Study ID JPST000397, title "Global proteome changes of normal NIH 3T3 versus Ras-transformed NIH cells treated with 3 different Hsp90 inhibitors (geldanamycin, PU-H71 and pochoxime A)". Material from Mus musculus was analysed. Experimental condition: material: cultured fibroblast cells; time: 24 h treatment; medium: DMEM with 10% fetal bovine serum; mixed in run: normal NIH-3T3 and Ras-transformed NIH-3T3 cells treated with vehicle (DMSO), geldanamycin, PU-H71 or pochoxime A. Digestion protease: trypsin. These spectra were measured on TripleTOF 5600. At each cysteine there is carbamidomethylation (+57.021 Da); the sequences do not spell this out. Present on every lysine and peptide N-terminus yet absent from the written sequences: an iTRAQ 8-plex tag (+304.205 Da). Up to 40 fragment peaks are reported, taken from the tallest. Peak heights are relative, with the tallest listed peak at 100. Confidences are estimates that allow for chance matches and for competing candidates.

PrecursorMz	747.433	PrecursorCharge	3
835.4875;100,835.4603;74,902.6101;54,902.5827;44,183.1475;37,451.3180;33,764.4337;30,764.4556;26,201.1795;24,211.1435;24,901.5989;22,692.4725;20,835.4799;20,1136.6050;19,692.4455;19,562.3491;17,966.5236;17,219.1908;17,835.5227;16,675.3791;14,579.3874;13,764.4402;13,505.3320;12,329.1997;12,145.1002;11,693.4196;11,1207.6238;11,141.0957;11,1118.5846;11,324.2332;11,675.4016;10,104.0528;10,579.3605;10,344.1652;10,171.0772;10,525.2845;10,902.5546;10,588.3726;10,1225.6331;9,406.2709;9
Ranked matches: {"TVTSAAMTSALPIIQK": "99%"}
Modified residues: only the fixed ones | Matched intensity: 33% | Cleavages seen: 10 of 15 | Order not fixed by the main ion series: T1-V2, T3-S4, T8-A10, P12-I13
Peaks accounted for:
imm(M)	104.0528
y1	451.3180
b2	505.3320
y2-NH3	562.3491
y2	579.3874
b3-H2O	588.3726
b4-H2O	675.4016
y3	692.4725
b4	693.4196
b5	764.4402
b6	835.4799
y5	902.6101
b7	966.5236
b9-H2O	1136.6050
b10-H2O	1207.6238
b10	1225.6331